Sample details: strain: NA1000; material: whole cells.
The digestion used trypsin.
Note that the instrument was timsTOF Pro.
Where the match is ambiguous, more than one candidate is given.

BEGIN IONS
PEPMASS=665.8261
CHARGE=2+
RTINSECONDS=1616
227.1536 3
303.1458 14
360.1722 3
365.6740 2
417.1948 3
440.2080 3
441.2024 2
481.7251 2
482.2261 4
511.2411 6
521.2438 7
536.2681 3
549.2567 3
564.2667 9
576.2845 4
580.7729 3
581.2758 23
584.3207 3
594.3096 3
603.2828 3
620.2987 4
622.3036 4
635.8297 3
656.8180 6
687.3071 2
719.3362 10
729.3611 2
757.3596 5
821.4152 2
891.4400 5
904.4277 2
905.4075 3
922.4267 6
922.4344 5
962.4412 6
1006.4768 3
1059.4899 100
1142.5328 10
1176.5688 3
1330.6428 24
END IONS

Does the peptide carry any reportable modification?
No, none.

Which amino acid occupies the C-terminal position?
H, that is, histidine.

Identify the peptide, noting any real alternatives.
1) GLTPGWHAAHFH	99%

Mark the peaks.
y2 303.15 | y3 440.21 | y4 511.24 | y6 719.34 | y6²⁺ 360.17 | y7 905.41 | y8 962.44 | y8²⁺ 481.73 | y9 1059.49 | y10²⁺ 580.77 | b9 891.44 | y10-H2O 1142.53 | b6-H2O 594.31 | precursor-H2O²⁺ 656.82 | precursor 1330.64 | int(PGWHA) 549.26